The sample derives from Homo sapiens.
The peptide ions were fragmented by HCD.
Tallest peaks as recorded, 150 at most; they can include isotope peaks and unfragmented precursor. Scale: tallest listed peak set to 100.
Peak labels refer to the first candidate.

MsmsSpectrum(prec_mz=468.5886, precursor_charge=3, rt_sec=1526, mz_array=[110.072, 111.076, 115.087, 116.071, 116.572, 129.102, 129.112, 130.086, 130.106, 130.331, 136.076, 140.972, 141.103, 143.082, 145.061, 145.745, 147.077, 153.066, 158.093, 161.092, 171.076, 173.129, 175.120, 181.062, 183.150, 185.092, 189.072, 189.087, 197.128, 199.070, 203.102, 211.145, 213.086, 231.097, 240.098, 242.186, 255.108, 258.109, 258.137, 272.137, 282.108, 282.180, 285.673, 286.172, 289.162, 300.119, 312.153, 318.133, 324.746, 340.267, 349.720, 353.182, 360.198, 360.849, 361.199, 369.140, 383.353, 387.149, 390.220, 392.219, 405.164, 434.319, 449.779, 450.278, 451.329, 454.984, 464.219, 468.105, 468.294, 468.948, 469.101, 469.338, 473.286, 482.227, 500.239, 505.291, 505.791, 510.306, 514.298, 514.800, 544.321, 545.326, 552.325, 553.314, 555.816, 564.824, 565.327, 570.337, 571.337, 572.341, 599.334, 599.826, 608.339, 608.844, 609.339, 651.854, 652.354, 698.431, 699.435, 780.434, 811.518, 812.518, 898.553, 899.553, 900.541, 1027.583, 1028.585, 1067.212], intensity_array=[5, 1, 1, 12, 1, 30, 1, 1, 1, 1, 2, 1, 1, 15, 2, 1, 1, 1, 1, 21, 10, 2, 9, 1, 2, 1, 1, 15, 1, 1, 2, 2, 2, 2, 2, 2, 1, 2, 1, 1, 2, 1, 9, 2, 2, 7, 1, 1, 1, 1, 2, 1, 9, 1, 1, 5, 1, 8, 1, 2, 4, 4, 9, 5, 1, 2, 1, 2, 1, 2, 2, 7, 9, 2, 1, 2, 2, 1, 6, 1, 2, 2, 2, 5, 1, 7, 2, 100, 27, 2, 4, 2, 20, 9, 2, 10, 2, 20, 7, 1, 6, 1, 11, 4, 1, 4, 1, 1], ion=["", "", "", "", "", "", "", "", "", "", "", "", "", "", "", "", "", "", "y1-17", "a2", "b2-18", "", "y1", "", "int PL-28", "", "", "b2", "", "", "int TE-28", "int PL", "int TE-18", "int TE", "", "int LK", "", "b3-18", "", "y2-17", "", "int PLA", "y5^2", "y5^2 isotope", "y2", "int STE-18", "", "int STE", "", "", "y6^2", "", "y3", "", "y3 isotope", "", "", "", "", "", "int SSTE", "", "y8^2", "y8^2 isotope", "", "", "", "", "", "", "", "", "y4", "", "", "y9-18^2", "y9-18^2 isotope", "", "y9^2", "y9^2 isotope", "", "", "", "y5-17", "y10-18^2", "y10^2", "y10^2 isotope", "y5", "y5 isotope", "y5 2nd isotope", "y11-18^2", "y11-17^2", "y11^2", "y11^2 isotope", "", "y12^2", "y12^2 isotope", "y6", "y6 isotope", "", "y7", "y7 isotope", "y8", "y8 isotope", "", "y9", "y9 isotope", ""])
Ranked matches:
  TSSTESLKPLANR (0.99)
Modified residues: none; Monoisotopic mass: 1402.7416 Da; Error: +1.7 ppm; Explained intensity: 72%; Neutral mass: 1402.744 Da; Residues the ladder does not order: none